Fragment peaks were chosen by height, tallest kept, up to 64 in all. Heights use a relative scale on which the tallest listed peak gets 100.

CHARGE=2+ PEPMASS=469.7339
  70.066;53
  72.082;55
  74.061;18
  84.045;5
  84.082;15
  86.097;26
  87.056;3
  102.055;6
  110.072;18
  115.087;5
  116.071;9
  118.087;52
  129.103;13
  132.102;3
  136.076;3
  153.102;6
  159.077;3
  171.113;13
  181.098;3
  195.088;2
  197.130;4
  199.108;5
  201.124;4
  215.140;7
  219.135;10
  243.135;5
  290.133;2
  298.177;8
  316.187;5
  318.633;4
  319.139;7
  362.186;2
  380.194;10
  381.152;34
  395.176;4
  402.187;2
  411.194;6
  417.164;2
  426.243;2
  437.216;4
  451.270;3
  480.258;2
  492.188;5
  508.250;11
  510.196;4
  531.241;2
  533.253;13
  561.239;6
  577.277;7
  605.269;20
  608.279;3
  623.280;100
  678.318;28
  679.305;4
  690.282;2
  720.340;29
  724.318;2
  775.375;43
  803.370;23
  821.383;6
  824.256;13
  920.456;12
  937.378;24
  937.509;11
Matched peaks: 623.28 = b6, 72.08 = immonium V, 70.07 = immonium P, 118.09 = y1, 381.15 = int. HGAD, 720.34 = b7, 678.32 = y7-H2O, 86.10 = immonium L/I, 803.37 = b8-H2O, 605.27 = b6-H2O, 110.07 = immonium H, 74.06 = immonium T, 171.11 = int. PT-CO, 508.25 = b5, 380.19 = b3, 219.14 = y2, 298.18 = y3-H2O, 215.14 = a2, 821.38 = b8, 102.06 = immonium E, 411.19 = b8^2, 316.19 = y3, 199.11 = int. PT, 84.05 = immonium E-H2O, 243.14 = b2, 201.12 = y2-H2O, 437.22 = b4, 181.10 = int. PT-H2O, 362.19 = b3-H2O, 195.09 = int. HG, 480.26 = a5, 402.19 = b8-H2O^2
Top candidate: LEHGADPTV [very strong]
Elemental formula: C40H63N11O15
Monoisotopic mass: 937.4505 Da
Mass error: +2.9 ppm
Backbone bonds with an ion: 7 of 8
Protein match: Ankyrin repeat and SOCS box protein 7 (ASB7, Q9H672)
Location: 67-75
Organism: Homo sapiens

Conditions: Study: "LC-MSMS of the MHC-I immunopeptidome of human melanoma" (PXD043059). The sample under study is from Homo sapiens. Conditions of this sample: extract: MHC class I immunoprecipitated peptides. No protease was used to prepare these peptides. Analysis was carried out on orbitrap.